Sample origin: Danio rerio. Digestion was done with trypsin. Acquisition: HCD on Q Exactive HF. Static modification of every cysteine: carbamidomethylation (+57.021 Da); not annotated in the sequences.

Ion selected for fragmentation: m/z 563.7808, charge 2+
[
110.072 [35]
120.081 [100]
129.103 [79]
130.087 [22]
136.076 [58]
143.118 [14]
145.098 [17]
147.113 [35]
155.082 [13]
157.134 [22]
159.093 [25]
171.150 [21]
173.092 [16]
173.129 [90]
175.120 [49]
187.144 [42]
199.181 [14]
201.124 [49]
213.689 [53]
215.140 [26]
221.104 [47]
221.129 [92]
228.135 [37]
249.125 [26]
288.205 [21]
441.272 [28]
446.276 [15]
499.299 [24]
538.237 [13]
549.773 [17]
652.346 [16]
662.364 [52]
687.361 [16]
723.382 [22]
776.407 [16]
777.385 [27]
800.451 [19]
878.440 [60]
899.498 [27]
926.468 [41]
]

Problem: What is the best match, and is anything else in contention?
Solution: TFTDYGPGLR (99%)

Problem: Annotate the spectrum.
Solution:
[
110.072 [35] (?)
120.081 [100] (imm(F))
129.103 [79] (?)
130.087 [22] (?)
136.076 [58] (imm(Y))
143.118 [14] (?)
145.098 [17] (?)
147.113 [35] (?)
155.082 [13] (?)
157.134 [22] (?)
159.093 [25] (?)
171.150 [21] (?)
173.092 [16] (?)
173.129 [90] (?)
175.120 [49] (y1)
187.144 [42] (?)
199.181 [14] (?)
201.124 [49] (?)
213.689 [53] (?)
215.140 [26] (?)
221.104 [47] (?)
221.129 [92] (a2)
228.135 [37] (?)
249.125 [26] (b2)
288.205 [21] (y2)
441.272 [28] (?)
446.276 [15] (?)
499.299 [24] (y5)
538.237 [13] (?)
549.773 [17] (?)
652.346 [16] (?)
662.364 [52] (y6)
687.361 [16] (?)
723.382 [22] (?)
776.407 [16] (?)
777.385 [27] (y7)
800.451 [19] (?)
878.440 [60] (y8)
899.498 [27] (?)
926.468 [41] (?)
]